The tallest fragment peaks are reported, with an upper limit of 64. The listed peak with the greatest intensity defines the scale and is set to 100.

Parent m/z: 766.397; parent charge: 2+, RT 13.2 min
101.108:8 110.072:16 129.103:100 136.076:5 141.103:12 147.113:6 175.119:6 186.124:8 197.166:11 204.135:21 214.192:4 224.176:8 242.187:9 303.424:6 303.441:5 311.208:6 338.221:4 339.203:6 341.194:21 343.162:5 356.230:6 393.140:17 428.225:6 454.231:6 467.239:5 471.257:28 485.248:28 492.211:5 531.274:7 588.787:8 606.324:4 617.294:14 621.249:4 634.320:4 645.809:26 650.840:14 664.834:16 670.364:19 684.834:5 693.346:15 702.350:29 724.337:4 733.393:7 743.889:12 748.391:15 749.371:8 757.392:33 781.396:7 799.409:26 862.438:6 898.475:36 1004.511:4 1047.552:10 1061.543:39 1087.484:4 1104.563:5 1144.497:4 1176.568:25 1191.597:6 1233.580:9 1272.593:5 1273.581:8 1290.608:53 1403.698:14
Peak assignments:
* 101.11 = a1+
* 110.07 = H immonium
* 129.10 = y1-H2O+
* 136.08 = Y immonium
* 147.11 = y1+
* 186.12 = y2-H2O+
* 204.14 = y2+
* 214.19 = a2+
* 224.18 = b2-H2O+
* 242.19 = b2+
* 338.22 = b3-H2O+
* 339.20 = b3-NH3+
* 341.19 = y3+
* 343.16 = int IND
* 356.23 = b3+
* 393.14 = int NDY
* 428.23 = y4+
* 454.23 = b4-NH3+
* 467.24 = y5-H2O+
* 471.26 = b4+
* 485.25 = y5+
* 492.21 = int NDYV
* 531.27 = y9++
* 588.79 = y10++
* 606.32 = a5+
* 617.29 = b5-NH3+
* 634.32 = b5+
* 645.81 = y11++
* 664.83 = b11++
* 670.36 = y6+
* 684.83 = b12-NH3++
* 693.35 = b12++
* 702.35 = y12++
* 733.39 = b6+
* 757.39 = prec-H2O++
* 781.40 = y7-H2O+
* 799.41 = y7+
* 862.44 = b7+
* 898.48 = y8+
* 1047.55 = b8+
* 1061.54 = y9+
* 1104.56 = b9+
* 1176.57 = y10+
* 1191.60 = b10+
* 1272.59 = y11-H2O+
* 1273.58 = y11-NH3+
* 1290.61 = y11+
* 1403.70 = y12+
Possible sequences: {"KINDYVEK(+57.02)GSHGK": "highly likely"}
Molecular formula: C66H106N20O22
Theoretical neutral mass: 1530.7791 Da
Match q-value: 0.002
Protein match: Alpha-1-antiproteinase (SERPINA1, P34955)
Residues: 178-190
Measured neutral mass: 1530.779 Da

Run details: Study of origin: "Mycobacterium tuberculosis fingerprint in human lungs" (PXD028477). Species listed for the study: Homo sapiens and Mycobacterium tuberculosis H37Rv. Sample conditions: material: exhaled breath condensate; extract: total protein, trypsin digest. Digestion enzyme: trypsin. Instrument of acquisition: Q Exactive HF-X.